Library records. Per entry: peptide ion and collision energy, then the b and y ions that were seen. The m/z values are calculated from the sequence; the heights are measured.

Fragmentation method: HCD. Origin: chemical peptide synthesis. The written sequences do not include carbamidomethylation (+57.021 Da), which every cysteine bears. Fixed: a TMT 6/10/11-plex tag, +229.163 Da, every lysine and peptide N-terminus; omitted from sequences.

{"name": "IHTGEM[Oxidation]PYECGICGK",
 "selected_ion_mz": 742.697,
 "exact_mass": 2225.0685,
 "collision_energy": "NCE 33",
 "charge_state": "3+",
 "peakList": [[291.184, 1, "b3++"], [297.168, 9, "y3++"], [319.695, 4, "b4++"], [343.254, 6, "b1"], [353.710, 2, "y4++"], [376.276, 10, "y1"], [384.216, 32, "b5++"], [433.297, 42, "y2"], [457.734, 83, "b6++"], [462.236, 4, "y6++"], [480.313, 14, "b2"], [506.260, 11, "b7++"], [581.361, 7, "b3"], [587.792, 17, "b8++"], [593.328, 100, "y3"], [638.382, 3, "b4"], [652.313, 23, "b9++"], [656.815, 9, "y9++"], [706.412, 13, "y4"], [732.328, 6, "b10++"], [760.839, 12, "b11++"], [763.433, 35, "y5"], [767.425, 27, "b5"], [817.381, 1, "b12++"], [914.460, 30, "b6"], [923.464, 30, "y6"], [1052.507, 16, "y7"], [1174.576, 1, "b8"], [1215.570, 2, "y8"], [1303.619, 3, "b9"], [1312.623, 4, "y9"]]}

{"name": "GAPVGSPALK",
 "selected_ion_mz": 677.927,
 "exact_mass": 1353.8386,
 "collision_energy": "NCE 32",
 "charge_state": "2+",
 "peakList": [[287.192, 25, "b1"], [358.229, 100, "b2"], [376.276, 43, "y1"], [455.282, 6, "b3"], [489.360, 17, "y2"], [499.316, 11, "y8++"], [534.834, 3, "y9++"], [554.350, 24, "b4"], [560.397, 5, "y3"], [611.371, 14, "b5"], [657.450, 70, "y4"], [698.403, 41, "b6"], [744.482, 15, "y5"], [801.503, 41, "y6"], [866.493, 15, "b8"], [900.572, 8, "y7"], [979.577, 20, "b9"], [997.624, 94, "y8"], [1068.661, 10, "y9"]]}

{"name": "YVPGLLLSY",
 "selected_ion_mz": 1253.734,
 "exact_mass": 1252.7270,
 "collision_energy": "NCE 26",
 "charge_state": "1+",
 "peakList": [[393.234, 20, "b1"], [492.302, 100, "b2"], [589.355, 2, "b3"], [646.376, 8, "b4"], [759.460, 37, "b5"], [762.440, 83, "y7"], [861.508, 17, "y8"], [872.544, 58, "b6"], [985.628, 66, "b7"], [1072.660, 39, "b8"]]}

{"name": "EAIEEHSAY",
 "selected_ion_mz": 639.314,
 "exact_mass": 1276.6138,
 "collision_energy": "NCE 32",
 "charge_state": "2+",
 "peakList": [[182.081, 9, "y1"], [253.118, 2, "y2"], [340.150, 1, "y3"], [359.213, 5, "b1"], [430.250, 10, "b2"], [469.743, 73, "b6++"], [477.209, 6, "y4"], [513.259, 62, "b7++"], [543.334, 19, "b3"], [548.777, 18, "b8++"], [606.252, 2, "y5"], [672.377, 42, "b4"], [801.419, 100, "b5"], [938.478, 5, "b6"]]}

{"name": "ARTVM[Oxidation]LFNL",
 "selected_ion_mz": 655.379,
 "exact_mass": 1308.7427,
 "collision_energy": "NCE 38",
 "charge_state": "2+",
 "peakList": [[132.102, 27, "y1"], [246.145, 100, "y2"], [301.207, 18, "b1"], [329.216, 27, "b4++"], [393.213, 18, "y3"], [402.734, 100, "b5++"], [457.308, 18, "b2"], [459.276, 67, "b6++"], [532.810, 91, "b7++"], [589.831, 88, "b8++"], [657.424, 24, "b4"], [804.460, 21, "b5"], [917.544, 24, "b6"], [1064.612, 15, "b7"]]}

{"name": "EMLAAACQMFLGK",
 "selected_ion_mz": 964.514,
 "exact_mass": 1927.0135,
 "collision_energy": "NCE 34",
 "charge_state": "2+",
 "peakList": [[359.213, 78, "b1"], [376.276, 39, "y1"], [433.297, 92, "y2"], [490.253, 92, "b2"], [546.381, 51, "y3"], [603.337, 93, "b3"], [674.374, 100, "b4"], [693.450, 47, "y4"], [745.412, 84, "b5"], [816.449, 60, "b6"], [824.490, 33, "y5"], [952.549, 21, "y6"], [976.479, 22, "b7"], [1104.538, 41, "b8"], [1112.579, 44, "y7"], [1183.616, 48, "y8"], [1235.578, 39, "b9"], [1254.654, 52, "y9"], [1325.691, 50, "y10"], [1382.647, 34, "b10"], [1438.775, 20, "y11"], [1495.731, 19, "b11"], [1552.752, 8, "b12"], [1569.815, 20, "y12"]]}